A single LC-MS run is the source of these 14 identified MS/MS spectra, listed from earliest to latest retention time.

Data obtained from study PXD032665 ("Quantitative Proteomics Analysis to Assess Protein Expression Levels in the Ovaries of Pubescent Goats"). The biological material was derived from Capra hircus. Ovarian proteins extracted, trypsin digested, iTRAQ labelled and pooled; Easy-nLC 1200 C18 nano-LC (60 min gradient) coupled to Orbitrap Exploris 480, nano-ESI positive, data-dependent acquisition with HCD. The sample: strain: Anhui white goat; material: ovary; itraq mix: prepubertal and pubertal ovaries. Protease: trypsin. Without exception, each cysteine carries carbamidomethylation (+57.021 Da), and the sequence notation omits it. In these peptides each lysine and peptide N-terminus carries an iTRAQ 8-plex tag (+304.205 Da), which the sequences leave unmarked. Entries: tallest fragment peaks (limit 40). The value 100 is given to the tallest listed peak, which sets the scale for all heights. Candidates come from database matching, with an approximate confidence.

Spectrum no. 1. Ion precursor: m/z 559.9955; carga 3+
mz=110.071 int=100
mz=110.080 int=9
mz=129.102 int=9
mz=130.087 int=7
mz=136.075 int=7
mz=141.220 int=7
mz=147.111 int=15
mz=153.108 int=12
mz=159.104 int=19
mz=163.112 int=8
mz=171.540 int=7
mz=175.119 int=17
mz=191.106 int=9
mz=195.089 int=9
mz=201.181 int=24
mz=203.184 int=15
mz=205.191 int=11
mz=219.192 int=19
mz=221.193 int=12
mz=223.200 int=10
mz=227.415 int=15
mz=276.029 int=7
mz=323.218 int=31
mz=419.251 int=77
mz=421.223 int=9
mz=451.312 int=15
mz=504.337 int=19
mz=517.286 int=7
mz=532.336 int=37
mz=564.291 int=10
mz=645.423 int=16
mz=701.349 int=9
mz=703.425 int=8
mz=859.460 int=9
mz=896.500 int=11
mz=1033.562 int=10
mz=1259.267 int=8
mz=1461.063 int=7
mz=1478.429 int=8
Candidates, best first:
1) NIIHGSDSVK (confidence 95%)
Fragment matches:
H immonium	110.071
HG internal	195.089
b1	419.251
y1	451.312
a2	504.337
y7(2+)	517.286
b2	532.336
b3	645.423
y6	896.500
y7	1033.562

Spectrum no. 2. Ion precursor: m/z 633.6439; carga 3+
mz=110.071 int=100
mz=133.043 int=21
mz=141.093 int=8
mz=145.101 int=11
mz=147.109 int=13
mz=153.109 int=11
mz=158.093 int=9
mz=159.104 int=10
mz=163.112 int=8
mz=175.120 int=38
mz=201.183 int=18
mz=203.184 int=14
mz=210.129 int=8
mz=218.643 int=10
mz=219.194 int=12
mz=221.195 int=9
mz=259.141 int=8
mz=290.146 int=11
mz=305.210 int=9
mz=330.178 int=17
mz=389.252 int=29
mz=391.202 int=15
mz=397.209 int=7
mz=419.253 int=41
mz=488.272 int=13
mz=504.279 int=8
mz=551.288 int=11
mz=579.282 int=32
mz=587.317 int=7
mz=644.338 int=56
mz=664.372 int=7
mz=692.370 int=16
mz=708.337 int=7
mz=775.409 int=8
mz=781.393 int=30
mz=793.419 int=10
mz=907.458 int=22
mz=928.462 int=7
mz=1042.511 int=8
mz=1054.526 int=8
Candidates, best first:
1) NCLTNFHGM[Oxidation]DLTR (confidence 99%)
Fragment matches:
H immonium	110.071
C(cam) immonium	133.043
y1-17	158.093
y1	175.120
y2-17	259.141
y3	389.252
b1	419.253
y4	504.279
a2	551.288
b2	579.282
y5-64	587.317
y6-64	644.338
a3	664.372
b3	692.370
y6	708.337
b4-18	775.409
y7-64	781.393
b4	793.419
b5	907.458
y8-64	928.462
y9-64	1042.511
b6	1054.526

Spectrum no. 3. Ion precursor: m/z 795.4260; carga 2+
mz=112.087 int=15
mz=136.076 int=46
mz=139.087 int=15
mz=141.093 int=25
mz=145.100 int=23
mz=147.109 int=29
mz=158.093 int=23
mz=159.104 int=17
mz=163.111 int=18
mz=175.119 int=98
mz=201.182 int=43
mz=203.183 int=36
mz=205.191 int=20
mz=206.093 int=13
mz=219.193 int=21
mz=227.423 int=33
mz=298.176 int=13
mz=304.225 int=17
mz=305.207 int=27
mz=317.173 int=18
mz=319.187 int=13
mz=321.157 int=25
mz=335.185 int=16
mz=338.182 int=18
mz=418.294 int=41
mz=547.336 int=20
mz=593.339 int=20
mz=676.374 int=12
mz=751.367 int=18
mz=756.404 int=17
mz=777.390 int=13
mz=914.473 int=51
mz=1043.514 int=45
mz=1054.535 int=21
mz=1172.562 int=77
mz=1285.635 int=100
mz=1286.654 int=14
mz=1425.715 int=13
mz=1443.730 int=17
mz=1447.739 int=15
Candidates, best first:
1) IEEGTYGVVYR (confidence 99%)
Fragment matches:
R-17 immonium	112.087
Y immonium	136.076
y1-17	158.093
y1	175.119
y2-17	321.157
y2	338.182
b1	418.294
b2	547.336
y5	593.339
b3	676.374
y6	756.404
y8	914.473
y9	1043.514
b7	1054.535
y10	1172.562

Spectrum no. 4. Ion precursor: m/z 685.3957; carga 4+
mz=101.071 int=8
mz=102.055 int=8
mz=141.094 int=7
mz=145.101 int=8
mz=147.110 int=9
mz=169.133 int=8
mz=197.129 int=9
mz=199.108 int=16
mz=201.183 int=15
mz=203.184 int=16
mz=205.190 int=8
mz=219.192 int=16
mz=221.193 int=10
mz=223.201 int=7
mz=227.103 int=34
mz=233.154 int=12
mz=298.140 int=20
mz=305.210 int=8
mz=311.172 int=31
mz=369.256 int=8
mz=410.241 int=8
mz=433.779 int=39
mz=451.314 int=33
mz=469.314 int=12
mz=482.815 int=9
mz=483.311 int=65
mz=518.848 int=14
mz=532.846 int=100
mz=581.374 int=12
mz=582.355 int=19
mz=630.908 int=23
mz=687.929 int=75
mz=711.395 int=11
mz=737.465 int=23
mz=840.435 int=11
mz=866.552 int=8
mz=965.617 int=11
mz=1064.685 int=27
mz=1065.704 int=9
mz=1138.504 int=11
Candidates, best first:
1) KEVVPVNVPEAQEEMK (confidence 99%)
Fragment matches:
Q immonium	101.071
E immonium	102.055
VP-28 internal	169.133
VP internal	197.129
PE-28 internal	199.108
PE internal	227.103
PEA internal	298.140
tag ion	305.210
PVN internal	311.172
b1(2+)	369.256
b2(2+)	433.779
y1	451.314
b3(2+)	483.311
b4(2+)	532.846
b5(2+)	581.374
y2	582.355
b6(2+)	630.908
b7(2+)	687.929
y3	711.395
b8(2+)	737.465
y4	840.435
b2	866.552
b3	965.617
b4	1064.685

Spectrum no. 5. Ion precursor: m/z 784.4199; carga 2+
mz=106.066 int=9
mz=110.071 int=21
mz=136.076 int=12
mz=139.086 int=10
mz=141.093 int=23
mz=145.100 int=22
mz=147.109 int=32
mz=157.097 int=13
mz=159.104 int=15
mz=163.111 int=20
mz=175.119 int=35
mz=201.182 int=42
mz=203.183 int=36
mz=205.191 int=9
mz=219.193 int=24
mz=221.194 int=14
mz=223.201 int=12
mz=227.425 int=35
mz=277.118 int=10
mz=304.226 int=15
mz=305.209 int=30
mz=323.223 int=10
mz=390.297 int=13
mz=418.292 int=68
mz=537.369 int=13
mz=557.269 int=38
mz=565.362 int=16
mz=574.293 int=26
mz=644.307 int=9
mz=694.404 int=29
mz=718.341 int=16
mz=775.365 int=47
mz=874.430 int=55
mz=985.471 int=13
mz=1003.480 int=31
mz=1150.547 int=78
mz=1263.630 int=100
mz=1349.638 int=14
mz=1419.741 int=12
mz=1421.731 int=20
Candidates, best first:
1) LFEVGGSPSNTR (confidence 99%)
Fragment matches:
VG internal	157.097
y1	175.119
FE internal	277.118
tag ion	305.209
a1	390.297
b1	418.292
a2	537.369
y5-17	557.269
b2	565.362
y5	574.293
y6-17	644.307
b3	694.404
y7	718.341
y8	775.365
y9	874.430
y10-18	985.471
y10	1003.480
y11	1150.547

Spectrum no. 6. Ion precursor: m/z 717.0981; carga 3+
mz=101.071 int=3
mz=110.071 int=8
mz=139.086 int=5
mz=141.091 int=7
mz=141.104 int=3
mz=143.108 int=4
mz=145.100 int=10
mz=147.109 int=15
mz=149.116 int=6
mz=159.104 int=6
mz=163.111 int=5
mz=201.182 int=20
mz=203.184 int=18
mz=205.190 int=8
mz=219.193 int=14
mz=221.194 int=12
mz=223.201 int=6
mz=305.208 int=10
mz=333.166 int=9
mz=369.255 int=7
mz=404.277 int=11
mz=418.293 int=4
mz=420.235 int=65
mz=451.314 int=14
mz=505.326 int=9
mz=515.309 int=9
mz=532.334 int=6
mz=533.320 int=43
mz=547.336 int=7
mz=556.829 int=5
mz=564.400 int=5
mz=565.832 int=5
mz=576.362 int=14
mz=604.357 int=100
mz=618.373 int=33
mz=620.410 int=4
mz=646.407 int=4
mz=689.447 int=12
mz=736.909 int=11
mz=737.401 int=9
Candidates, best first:
1) KYETVQDILK (confidence 90%)
Fragment matches:
Q immonium	101.071
tag ion	305.208
b1(2+)	369.255
y1	451.314
b3(2+)	515.309
b4-18(2+)	556.829
y2	564.400
b4(2+)	565.832
b7(2+)	736.909

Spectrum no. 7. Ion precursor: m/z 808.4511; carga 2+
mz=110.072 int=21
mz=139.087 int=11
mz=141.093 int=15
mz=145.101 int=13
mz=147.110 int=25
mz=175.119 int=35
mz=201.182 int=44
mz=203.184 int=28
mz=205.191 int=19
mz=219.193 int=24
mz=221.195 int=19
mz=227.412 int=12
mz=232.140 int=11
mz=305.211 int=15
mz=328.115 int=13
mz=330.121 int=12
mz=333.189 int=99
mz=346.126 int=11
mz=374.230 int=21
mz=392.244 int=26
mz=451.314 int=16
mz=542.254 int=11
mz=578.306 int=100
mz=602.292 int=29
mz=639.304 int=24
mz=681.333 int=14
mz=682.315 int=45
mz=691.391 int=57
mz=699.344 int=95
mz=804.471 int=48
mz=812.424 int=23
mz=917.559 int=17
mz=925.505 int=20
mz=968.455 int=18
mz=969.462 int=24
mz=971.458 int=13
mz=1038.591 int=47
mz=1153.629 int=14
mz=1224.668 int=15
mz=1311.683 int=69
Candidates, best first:
1) SADLLLPPGDTGR (confidence 99%)
Fragment matches:
y1	175.119
y2	232.140
tag ion	305.211
y3	333.189
b1	392.244
b3	578.306
y6	602.292
y7-18	681.333
y7-17	682.315
b4	691.391
y7	699.344
b5	804.471
y8	812.424
b6	917.559
y9	925.505
y10	1038.591
y11	1153.629
y12	1224.668

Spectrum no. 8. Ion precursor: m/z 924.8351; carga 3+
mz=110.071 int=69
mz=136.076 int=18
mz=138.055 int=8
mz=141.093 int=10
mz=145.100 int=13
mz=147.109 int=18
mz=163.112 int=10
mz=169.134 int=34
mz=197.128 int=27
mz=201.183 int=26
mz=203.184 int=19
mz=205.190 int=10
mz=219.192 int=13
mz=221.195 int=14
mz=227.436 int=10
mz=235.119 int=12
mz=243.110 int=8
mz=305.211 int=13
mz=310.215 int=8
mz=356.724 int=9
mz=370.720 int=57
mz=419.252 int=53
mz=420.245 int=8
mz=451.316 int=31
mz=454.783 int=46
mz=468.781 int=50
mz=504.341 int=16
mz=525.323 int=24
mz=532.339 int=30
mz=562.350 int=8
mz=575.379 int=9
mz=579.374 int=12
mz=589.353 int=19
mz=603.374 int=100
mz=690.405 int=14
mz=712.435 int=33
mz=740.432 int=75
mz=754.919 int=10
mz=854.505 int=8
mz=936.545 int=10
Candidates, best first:
1) NLAHPVIQNFSYETFQQK (confidence 99%)
Fragment matches:
H immonium	110.071
Y immonium	136.076
PV-28 internal	169.134
PV internal	197.128
HP internal	235.119
QN internal	243.110
tag ion	305.211
b4(2+)	370.720
b1	419.252
y1	451.316
b6(2+)	468.781
a2	504.341
b7(2+)	525.323
b2	532.339
y2-17	562.350
a3	575.379
y2	579.374
b8(2+)	589.353
b3	603.374
y3-17	690.405
a4	712.435
b4	740.432
y4	854.505
b6	936.545

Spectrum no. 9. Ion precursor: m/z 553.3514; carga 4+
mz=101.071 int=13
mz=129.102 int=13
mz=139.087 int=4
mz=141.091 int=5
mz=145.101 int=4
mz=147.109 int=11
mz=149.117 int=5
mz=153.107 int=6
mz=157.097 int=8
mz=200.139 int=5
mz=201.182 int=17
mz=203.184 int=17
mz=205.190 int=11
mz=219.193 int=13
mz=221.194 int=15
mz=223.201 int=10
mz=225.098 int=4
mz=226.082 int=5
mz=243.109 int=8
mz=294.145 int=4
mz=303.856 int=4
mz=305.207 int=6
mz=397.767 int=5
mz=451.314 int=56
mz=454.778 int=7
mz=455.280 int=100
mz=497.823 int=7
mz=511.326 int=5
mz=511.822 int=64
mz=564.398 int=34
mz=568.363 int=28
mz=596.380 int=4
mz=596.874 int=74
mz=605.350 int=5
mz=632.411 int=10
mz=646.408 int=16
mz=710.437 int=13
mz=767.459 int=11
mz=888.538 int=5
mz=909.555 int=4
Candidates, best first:
1) GKDLIGVQNLLK (confidence 99%)
Fragment matches:
Q immonium	101.071
GV-28 internal	129.102
GV internal	157.097
QN internal	243.109
tag ion	305.207
b2(2+)	397.767
y1	451.314
b3(2+)	455.280
b4(2+)	511.822
y2	564.398
b5(2+)	568.363
b6(2+)	596.874
b7(2+)	646.408
b8(2+)	710.437
b9(2+)	767.459
b3	909.555

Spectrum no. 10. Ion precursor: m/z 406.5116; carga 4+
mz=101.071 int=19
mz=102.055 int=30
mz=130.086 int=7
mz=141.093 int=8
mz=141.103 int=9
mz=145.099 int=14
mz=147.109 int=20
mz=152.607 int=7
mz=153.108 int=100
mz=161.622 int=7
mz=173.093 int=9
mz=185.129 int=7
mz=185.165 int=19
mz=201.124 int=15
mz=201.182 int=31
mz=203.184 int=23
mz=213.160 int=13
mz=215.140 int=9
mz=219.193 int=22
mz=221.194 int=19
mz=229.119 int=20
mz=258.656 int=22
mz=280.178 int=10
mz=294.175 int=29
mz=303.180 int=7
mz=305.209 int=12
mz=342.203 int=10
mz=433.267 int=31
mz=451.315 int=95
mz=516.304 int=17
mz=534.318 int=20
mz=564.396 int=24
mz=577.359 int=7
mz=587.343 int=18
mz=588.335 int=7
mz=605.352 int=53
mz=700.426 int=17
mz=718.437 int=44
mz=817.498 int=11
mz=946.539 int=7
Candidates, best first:
1) QTALVELLK (confidence 99%)
Fragment matches:
Q immonium	101.071
E immonium	102.055
AL internal	185.129
LV-28 internal	185.165
LV internal	213.160
tag ion	305.209
b1	433.267
y1	451.315
b2-18	516.304
b2	534.318
y2	564.396
a3	577.359
b3-18	587.343
b3-17	588.335
b3	605.352
b4-18	700.426
b4	718.437
b5	817.498
b6	946.539

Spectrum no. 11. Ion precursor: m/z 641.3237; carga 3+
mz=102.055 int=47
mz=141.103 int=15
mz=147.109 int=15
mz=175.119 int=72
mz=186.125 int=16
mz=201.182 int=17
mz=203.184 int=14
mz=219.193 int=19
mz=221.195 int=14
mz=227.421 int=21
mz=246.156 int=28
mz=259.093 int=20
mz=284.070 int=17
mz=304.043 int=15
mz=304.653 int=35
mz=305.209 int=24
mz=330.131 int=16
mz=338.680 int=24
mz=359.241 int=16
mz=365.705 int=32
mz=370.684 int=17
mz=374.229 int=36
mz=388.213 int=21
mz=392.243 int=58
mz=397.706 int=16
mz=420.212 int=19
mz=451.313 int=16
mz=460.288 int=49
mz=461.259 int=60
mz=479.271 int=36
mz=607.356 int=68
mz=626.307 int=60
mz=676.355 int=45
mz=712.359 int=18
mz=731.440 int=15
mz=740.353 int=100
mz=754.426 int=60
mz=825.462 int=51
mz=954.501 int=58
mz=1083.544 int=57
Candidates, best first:
1) SSM[Oxidation]NVEEAFFTLAR (confidence 99%)
Fragment matches:
E immonium	102.055
y1	175.119
y2	246.156
EE internal	259.093
EEA internal	330.131
y3	359.241
b1	392.243
y4	460.288
b2-18	461.259
b2	479.271
y5	607.356
b3	626.307
b4-64	676.355
a4	712.359
b4	740.353
y6	754.426
y7	825.462
y8	954.501
y9	1083.544

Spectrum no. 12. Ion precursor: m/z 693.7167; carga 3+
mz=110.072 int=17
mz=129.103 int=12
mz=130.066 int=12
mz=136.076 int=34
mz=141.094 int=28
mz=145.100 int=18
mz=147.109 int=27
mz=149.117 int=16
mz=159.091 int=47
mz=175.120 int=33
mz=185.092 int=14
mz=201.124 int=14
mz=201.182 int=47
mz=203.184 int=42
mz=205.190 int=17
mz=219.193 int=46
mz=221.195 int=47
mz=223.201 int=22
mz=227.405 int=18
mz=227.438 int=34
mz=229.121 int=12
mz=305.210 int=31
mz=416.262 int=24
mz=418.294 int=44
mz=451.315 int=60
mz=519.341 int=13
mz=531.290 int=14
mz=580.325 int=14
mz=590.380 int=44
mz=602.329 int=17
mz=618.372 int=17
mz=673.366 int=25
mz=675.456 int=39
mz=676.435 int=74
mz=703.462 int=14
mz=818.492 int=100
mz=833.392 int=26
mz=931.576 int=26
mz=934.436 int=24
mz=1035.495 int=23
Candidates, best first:
1) LTAIDILTTCAADIQR (confidence 99%)
Fragment matches:
y1	175.120
tag ion	305.210
y3	416.262
b1	418.294
b2	519.341
y4	531.290
b3	590.380
y5	602.329
y6	673.366
b4	703.462
b5	818.492
y7	833.392
b6	931.576
y8	934.436
y9	1035.495

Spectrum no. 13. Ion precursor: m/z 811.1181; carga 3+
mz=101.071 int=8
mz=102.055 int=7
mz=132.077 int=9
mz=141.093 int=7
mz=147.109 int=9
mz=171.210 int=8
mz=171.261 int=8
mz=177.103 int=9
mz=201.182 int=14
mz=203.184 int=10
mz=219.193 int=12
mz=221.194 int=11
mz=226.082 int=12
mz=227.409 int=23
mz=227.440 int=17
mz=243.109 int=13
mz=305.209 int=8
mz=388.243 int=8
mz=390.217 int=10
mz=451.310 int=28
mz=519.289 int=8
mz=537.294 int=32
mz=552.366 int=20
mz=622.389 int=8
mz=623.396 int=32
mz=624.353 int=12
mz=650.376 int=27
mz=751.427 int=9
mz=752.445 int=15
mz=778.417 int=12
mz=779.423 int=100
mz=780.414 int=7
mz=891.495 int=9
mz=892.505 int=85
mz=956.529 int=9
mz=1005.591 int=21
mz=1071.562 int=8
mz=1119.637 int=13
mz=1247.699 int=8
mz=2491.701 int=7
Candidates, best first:
1) TMLELLNQLDGFEATK (confidence 99%)
Fragment matches:
Q immonium	101.071
E immonium	102.055
NQ internal	243.109
tag ion	305.209
y1	451.310
b2-18	519.289
b2	537.294
y2	552.366
a3	622.389
y3	623.396
b3	650.376
a4	751.427
y4	752.445
b4	779.423
y13(2+)	891.495
b5	892.505
y6	956.529
b6	1005.591
y7	1071.562
b7	1119.637
b8	1247.699

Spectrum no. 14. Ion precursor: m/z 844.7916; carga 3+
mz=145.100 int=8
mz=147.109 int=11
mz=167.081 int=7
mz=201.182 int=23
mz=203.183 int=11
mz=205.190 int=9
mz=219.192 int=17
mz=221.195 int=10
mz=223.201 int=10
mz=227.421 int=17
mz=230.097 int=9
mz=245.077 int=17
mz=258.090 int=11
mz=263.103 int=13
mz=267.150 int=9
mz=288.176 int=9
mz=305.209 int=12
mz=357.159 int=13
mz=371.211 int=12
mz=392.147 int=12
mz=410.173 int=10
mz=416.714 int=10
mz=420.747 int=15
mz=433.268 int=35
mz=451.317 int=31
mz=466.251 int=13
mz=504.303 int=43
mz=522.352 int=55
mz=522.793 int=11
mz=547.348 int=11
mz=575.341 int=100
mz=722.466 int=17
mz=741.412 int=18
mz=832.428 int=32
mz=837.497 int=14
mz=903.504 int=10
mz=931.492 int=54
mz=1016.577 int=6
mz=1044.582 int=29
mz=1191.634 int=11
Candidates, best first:
1) QAAPCVLFFDELDSIAK (confidence 99%)
Fragment matches:
DE internal	245.077
PC internal	258.090
FD internal	263.103
tag ion	305.209
PCV internal	357.159
b1	433.268
y1	451.317
b2	504.303
y2	522.352
a3	547.348
b3	575.341
y4	722.466
b5	832.428
y5	837.497
b6	931.492
a7	1016.577
b7	1044.582
b8	1191.634